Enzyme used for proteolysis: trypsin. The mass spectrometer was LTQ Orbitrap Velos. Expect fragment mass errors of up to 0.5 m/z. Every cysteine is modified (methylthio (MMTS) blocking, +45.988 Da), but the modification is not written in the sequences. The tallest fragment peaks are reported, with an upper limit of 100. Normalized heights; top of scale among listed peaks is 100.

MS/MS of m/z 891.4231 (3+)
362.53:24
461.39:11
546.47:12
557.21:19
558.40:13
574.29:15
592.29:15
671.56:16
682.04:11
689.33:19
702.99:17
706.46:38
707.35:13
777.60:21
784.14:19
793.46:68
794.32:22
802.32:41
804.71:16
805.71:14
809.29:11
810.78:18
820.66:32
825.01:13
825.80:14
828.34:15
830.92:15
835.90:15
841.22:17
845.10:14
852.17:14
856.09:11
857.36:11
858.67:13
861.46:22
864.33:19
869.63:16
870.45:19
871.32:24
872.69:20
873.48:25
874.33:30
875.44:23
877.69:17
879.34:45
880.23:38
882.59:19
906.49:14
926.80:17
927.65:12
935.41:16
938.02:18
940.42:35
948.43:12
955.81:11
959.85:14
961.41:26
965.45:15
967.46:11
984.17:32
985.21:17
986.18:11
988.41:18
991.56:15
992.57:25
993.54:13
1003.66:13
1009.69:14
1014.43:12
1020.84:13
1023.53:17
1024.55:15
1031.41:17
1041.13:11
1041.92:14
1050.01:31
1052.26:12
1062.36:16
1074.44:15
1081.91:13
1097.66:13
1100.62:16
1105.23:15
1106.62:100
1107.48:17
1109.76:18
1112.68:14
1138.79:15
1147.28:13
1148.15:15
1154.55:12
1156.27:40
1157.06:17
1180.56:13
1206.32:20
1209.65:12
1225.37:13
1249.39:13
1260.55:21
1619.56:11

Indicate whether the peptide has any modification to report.
No, there is none to report.

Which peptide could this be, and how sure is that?
#1 MSELLDLSIEETEEFLSNMVTNK (confidence 0.99)

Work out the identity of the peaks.
461.39 → y4 or b4
574.29 → b5 or y5-18
592.29 → y5
689.33 → b6
706.46 → y6
707.35 → y6 13C
793.46 → y7
794.32 → y7 13C
802.32 → b7
810.78 → b14^2
835.90 → y14^2
906.49 → y8
940.42 → b16^2
984.17 → b17^2
992.57 → y17^2
1041.13 → b18^2 or y18-18^2
1050.01 → y18^2
1106.62 → y19^2 or b19^2
1156.27 → b20^2
1260.55 → b11